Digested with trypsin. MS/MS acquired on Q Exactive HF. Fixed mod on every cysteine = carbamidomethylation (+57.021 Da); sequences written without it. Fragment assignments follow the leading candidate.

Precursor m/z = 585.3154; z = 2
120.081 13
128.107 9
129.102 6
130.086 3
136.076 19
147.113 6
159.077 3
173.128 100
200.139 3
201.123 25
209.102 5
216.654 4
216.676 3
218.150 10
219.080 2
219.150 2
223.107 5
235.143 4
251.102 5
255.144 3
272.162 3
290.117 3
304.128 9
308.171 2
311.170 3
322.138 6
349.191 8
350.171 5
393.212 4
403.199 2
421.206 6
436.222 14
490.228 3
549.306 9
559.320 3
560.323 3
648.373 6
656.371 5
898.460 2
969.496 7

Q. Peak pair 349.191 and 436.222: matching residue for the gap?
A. The residue matching the gap of 87.031 is serine (S), residue mass 87.032.

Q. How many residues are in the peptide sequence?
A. The peptide has 11 residues.

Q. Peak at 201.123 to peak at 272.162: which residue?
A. The peaks are 71.039 apart, matching alanine (A) with residue mass 71.037.

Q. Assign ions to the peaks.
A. 147.11 y1 +K; 218.15 y2 +A; 349.19 y3 +M; 436.22 y4 +S; 549.31 y5 +I; 648.37 y6 +V; 201.12 b2 +SI; 272.16 b3 +A; 129.10 y1-18; 130.09 y1-17; 200.14 y2-18; 173.13 a2; 159.08 int. AS; 219.08 int. SM; 223.11 int. SY-28; 251.10 int. SY; 290.12 int. SMA; 304.13 int. ASY-18; 322.14 int. ASY; 350.17 int. SYV; 403.20 int. ISMA; 421.21 int. ASYV; 136.08 imm(Y)

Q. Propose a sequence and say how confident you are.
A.
1. SIASYVISMAK (0.99)